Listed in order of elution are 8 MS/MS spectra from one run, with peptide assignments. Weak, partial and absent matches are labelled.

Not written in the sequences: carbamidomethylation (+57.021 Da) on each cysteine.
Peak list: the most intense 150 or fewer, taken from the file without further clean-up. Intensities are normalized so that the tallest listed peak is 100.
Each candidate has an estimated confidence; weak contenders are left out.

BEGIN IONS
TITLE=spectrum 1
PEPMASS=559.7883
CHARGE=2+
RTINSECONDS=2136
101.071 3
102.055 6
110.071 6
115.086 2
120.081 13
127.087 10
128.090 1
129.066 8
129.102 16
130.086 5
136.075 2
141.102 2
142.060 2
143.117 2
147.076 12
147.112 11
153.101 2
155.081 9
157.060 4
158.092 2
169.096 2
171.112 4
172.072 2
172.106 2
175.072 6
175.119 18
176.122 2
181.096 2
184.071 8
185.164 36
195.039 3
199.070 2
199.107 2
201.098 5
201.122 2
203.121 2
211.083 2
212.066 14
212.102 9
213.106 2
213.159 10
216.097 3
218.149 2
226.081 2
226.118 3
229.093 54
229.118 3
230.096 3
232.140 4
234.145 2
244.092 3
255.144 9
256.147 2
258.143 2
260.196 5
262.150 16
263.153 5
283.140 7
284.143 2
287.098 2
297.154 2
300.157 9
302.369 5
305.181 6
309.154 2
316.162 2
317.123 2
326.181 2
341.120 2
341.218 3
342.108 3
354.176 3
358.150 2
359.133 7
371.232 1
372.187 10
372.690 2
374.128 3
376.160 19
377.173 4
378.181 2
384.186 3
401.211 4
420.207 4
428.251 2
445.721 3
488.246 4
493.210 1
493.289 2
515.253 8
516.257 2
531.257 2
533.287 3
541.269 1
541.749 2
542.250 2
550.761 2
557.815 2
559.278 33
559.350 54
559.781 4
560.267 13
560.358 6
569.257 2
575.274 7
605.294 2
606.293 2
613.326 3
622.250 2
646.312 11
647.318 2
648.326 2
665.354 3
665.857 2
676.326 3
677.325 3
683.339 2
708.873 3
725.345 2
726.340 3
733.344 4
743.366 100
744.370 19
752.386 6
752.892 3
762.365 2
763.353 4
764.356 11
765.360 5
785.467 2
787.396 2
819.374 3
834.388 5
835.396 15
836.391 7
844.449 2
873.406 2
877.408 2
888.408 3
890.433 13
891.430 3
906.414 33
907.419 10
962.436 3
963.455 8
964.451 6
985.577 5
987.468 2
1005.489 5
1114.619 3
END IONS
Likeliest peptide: IVSGNDLDASK
Reliability: 95%
Mass error: +0.5 ppm
Precursor neutral mass: 1117.562 Da
Residues whose order the peaks leave open: N5-D6
Matched peaks: 185.164 [a2]; 906.414 [y9]; 129.102 [y1-H2O]; 147.112 [y1]; 907.419 [y9 13C]; 213.159 [b2]; 305.181 [y3]; 1005.489 [y10]; 130.086 [y1-NH3]; 559.781 [precursor²⁺]; 420.207 [y4]; 533.287 [y5]; 819.374 [y8]; 888.408 [y9-H2O]; 569.257 [b6-NH3]; 258.143 [y5-H2O²⁺]; 234.145 [y2]; 987.468 [y10-H2O]; 762.365 [y7]

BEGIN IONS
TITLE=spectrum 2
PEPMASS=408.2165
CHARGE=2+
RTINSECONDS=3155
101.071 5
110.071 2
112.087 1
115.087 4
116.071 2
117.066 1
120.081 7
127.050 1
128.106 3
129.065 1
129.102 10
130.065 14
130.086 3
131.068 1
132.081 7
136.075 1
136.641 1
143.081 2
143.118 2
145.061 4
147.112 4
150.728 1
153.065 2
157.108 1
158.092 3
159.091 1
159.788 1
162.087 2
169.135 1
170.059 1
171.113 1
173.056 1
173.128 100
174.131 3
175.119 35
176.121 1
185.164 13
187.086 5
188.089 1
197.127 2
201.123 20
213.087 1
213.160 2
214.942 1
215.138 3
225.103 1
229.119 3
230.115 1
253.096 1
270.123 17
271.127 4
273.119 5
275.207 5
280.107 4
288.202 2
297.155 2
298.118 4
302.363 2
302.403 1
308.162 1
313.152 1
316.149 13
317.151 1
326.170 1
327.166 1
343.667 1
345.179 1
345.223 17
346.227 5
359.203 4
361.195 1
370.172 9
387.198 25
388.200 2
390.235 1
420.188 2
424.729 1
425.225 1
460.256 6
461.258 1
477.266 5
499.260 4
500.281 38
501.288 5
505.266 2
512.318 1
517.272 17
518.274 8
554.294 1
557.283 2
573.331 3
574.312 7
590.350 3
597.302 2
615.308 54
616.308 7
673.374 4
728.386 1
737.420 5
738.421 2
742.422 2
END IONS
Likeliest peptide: SLDLPDR
Reliability: 65%
Next best: anything else, 35%
Precursor neutral mass: 814.418 Da
Matched peaks: 173.128 [a2]; 615.308 [y5]; 500.281 [y4]; 175.119 [y1]; 387.198 [y3]; 201.123 [b2]; 316.149 [b3]; 370.172 [y3-NH3]; 616.308 [y5 13C]; 273.119 [y2-NH3]; 501.288 [y4 13C]; 158.092 [y1-NH3]; 174.131 [a2 13C]; 229.119 [int. LD]; 597.302 [y5-H2O]; 388.200 [y3 13C]; 112.087 [Imm-R-NH3]; 213.087 [int. PD]; 317.151 [b3 13C]; 326.170 [int. DLP]; 157.108 [y1-H2O]; 176.121 [y1 13C]; 728.386 [y6]

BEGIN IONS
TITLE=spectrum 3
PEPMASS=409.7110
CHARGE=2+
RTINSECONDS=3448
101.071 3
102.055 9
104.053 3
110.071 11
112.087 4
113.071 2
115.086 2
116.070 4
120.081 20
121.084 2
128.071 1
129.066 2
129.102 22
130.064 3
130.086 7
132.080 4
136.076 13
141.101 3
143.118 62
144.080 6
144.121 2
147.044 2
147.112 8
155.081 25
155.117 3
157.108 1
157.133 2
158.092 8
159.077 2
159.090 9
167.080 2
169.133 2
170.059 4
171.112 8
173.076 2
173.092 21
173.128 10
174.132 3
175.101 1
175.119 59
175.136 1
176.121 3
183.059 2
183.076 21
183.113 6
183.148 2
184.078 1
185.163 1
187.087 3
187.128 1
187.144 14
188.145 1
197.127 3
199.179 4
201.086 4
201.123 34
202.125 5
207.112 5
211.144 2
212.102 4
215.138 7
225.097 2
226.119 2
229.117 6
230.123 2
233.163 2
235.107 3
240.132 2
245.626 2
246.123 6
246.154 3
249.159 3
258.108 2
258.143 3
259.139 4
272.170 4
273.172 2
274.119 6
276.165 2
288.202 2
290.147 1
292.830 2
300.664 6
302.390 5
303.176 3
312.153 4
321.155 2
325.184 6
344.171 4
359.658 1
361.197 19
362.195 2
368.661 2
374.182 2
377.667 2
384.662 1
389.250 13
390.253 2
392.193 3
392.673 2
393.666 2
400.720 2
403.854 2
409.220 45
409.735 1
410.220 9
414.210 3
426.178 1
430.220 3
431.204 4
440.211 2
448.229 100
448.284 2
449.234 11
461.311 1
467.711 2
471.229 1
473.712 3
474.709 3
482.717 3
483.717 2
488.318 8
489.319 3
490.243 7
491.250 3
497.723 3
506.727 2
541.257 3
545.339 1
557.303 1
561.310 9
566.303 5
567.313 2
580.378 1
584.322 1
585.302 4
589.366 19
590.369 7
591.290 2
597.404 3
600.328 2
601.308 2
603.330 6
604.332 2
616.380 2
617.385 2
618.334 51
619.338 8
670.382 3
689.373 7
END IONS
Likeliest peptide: EAGLSWR
Reliability: 95%
Mass error: -1.0 ppm
Precursor neutral mass: 817.407 Da
Residues whose order the peaks leave open: none
Matched peaks: 448.229 [y3]; 143.118 [int. GL-CO]; 175.119 [y1]; 618.334 [y5]; 201.123 [int. LS]; 173.092 [a2]; 183.076 [b2-H2O]; 361.197 [y2]; 449.234 [y3 13C]; 173.128 [int. LS-CO]; 561.310 [y4]; 102.055 [a1]; 159.090 [Imm-W]; 171.112 [int. GL]; 158.092 [y1-NH3]; 619.338 [y5 13C]; 689.373 [y6]; 183.113 [int. LS-H2O]; 246.123 [int. SW-CO]; 300.664 [y5-H2O²⁺]; 274.119 [int. SW]; 202.125 [int. LS 13C]; 112.087 [Imm-R-NH3]; 201.086 [b2]; 431.204 [y3-NH3]; 344.171 [y2-NH3]; 258.143 [int. GLS]; 174.132 [int. LS-CO 13C]; 101.071 [int. AG-CO]; 430.220 [y3-H2O]; 176.121 [y1 13C]; 129.066 [int. AG]; 258.108 [b3]; 362.195 [y2 13C]; 144.121 [int. GL-CO 13C]; 440.211 [b5-H2O]; 600.328 [y5-H2O]; 601.308 [y5-NH3]; 240.132 [int. GLS-H2O]; 157.108 [y1-H2O]; 184.078 [b2-H2O 13C]

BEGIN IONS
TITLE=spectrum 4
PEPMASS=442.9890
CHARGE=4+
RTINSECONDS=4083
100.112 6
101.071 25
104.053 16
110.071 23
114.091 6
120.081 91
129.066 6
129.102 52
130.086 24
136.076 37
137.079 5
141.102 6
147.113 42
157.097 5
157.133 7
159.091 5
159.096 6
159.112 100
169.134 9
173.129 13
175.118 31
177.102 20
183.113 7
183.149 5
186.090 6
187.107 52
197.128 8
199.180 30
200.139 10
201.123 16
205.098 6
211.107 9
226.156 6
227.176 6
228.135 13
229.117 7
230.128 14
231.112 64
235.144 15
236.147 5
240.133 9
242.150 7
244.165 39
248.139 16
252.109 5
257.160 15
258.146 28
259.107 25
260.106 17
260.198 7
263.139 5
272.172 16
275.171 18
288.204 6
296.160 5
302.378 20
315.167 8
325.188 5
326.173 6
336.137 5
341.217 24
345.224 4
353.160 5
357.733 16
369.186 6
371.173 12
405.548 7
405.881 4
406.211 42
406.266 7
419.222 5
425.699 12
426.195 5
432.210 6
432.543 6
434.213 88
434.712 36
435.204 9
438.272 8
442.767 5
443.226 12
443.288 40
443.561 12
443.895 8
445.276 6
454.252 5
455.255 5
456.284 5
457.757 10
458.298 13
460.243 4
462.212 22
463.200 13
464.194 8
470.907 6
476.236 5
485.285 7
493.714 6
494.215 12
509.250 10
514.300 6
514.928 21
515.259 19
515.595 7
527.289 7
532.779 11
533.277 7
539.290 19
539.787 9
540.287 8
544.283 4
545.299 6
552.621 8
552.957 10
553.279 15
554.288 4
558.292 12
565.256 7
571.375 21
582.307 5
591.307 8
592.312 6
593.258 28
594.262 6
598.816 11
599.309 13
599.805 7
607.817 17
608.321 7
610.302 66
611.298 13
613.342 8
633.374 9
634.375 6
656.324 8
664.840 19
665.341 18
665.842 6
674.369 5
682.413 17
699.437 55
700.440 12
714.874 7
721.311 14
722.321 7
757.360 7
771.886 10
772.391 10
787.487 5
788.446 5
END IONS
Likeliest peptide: GAAGGGGRNRPAPYSRPK
Reliability: 60%
Next best: anything else, 40%
Precursor neutral mass: 1767.927 Da
Matched peaks: 129.102 [y1-H2O]; 147.113 [y1]; 244.165 [y2]; 136.076 [Imm-Y]; 101.071 [a2]; 130.086 [y1-NH3]; 226.156 [y2-H2O]; 129.066 [b2]; 137.079 [Imm-Y 13C]; 353.160 [b6-H2O]

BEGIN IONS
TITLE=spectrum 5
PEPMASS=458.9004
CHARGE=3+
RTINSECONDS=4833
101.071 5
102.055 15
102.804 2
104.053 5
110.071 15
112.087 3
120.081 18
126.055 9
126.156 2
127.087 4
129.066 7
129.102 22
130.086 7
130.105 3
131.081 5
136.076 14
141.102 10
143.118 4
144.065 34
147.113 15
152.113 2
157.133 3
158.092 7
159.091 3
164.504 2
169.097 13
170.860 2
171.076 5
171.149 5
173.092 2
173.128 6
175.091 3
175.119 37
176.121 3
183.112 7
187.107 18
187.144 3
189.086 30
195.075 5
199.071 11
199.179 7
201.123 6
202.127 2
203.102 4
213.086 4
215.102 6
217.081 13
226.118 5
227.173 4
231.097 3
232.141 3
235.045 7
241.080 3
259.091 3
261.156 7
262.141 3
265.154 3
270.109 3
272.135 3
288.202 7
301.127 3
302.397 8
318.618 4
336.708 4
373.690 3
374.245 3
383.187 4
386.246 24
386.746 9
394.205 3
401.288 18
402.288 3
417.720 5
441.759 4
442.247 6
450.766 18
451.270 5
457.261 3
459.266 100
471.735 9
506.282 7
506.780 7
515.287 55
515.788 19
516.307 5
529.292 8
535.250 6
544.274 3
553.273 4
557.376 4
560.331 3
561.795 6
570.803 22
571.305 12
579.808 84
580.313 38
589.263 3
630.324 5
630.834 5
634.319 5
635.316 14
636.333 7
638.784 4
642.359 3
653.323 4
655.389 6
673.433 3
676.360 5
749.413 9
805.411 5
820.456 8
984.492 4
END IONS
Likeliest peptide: DTEEEVRDIIR
Reliability: 99%
Mass error: +0.5 ppm
From protein: Ryanodine receptor 2 (Ryr2, E9Q401)
Precursor neutral mass: 1373.679 Da
Residues whose order the peaks leave open: D1-T2, R7-D8
Matched peaks: 579.808 [y9²⁺]; 515.287 [y8²⁺]; 580.313 [y9²⁺ 13C]; 175.119 [y1]; 189.086 [a2]; 386.246 [y6²⁺]; 570.803 [y9-H2O²⁺]; 515.788 [y8²⁺ 13C]; 401.288 [y3]; 450.766 [y7²⁺]; 102.055 [Imm-E]; 217.081 [b2]; 571.305 [y9-H2O²⁺ 13C]; 199.071 [b2-H2O]; 386.746 [y6²⁺ 13C]; 288.202 [y2]; 158.092 [y1-NH3]; 506.780 [y8-H2O²⁺ 13C]; 199.179 [int. II-CO]; 506.282 [y8-H2O²⁺]; 655.389 [y5-NH3]; 451.270 [y7²⁺ 13C]; 213.086 [int. TE-H2O]; 227.173 [int. II]; 336.708 [y5²⁺]; 441.759 [y7-H2O²⁺]; 203.102 [int. TE-CO]; 231.097 [int. TE]; 402.288 [y3 13C]; 112.087 [Imm-R-NH3]; 272.135 [int. RD]; 176.121 [y1 13C]; 241.080 [int. EE-H2O]; 259.091 [int. EE]

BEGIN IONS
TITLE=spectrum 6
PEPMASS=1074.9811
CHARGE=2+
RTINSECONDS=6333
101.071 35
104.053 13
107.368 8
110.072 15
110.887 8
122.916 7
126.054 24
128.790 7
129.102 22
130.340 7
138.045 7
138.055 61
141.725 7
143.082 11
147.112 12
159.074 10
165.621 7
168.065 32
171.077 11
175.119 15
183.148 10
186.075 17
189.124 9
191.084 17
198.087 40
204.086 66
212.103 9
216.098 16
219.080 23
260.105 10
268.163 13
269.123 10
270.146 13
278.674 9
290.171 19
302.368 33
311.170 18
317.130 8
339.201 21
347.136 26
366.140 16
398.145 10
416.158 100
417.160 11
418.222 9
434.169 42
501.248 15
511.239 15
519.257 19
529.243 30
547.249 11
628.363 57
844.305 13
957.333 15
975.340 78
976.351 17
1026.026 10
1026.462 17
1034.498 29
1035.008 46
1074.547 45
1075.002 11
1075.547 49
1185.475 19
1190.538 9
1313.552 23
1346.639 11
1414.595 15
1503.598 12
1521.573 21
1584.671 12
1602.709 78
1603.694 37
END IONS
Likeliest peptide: SMQSIPCMSHSSGMPLGATGL
Reliability: 90%
Mass error: +0.2 ppm
Precursor neutral mass: 2147.948 Da
Residues whose order the peaks leave open: S1-M2, P6-M14, P15-L16, G17-A18, G20-L21
Matched peaks: 416.158 [b4-H2O]; 1602.709 [y16]; 628.363 [y7]; 434.169 [b4]; 1603.694 [y16 13C]; 101.071 [Imm-Q]; 529.243 [b5-H2O]; 347.136 [b3]; 219.080 [b2]; 339.201 [int. PLGA]; 1521.573 [b14]; 290.171 [y3]; 519.257 [a5]; 191.084 [a2]; 110.072 [Imm-H]; 268.163 [int. PLG]; 104.053 [Imm-M]; 1584.671 [y16-H2O]; 1503.598 [b14-H2O]; 547.249 [b5]; 417.160 [b4-H2O 13C]; 189.124 [y2]; 418.222 [y5]

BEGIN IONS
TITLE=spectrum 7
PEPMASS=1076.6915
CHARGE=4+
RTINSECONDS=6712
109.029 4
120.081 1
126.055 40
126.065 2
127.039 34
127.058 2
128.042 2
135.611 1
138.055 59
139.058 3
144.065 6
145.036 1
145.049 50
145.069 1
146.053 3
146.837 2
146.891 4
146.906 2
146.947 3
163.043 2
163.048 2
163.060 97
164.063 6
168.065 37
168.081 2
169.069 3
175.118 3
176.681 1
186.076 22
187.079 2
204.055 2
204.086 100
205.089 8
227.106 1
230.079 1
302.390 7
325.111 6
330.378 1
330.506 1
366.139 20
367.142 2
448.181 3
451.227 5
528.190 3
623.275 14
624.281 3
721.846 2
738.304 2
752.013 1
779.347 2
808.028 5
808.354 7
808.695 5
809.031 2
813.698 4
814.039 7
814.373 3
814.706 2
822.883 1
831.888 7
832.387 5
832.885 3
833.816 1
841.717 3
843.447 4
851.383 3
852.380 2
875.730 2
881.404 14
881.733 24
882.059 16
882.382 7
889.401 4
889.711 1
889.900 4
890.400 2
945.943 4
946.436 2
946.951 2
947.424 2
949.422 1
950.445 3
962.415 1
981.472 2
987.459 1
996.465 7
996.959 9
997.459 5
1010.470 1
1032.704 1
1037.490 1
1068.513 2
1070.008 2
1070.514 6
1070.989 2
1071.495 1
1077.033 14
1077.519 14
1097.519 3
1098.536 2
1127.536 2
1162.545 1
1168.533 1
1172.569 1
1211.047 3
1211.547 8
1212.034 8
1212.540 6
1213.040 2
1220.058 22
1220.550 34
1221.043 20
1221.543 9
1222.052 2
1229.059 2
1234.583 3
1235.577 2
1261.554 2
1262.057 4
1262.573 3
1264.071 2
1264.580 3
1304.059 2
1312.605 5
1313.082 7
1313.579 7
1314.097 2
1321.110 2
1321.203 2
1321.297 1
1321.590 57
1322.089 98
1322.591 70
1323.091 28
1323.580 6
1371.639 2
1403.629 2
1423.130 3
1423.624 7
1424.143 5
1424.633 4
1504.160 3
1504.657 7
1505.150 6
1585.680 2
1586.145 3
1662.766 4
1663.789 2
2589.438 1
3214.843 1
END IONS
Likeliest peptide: no peptide assigned
Precursor neutral mass: 4302.737 Da

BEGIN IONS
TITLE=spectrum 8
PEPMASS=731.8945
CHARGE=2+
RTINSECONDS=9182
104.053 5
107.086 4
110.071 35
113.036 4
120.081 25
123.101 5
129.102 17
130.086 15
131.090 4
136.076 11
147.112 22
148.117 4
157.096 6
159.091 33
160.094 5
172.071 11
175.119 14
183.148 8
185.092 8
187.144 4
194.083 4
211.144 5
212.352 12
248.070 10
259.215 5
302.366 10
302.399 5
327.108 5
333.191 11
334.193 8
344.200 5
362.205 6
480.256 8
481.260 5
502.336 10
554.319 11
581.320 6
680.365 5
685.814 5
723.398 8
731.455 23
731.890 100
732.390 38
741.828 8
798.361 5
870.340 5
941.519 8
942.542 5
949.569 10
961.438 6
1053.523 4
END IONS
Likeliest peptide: unidentified
Precursor neutral mass: 1461.774 Da

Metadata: Organisms in this study: Mus musculus and Rattus norvegicus. Experimental condition: material: brain membrane fraction; treatment: none (input membranes); method: Q Exactive HF-X, HCD top25. Enzyme: trypsin. Fragment ions were generated by HCD.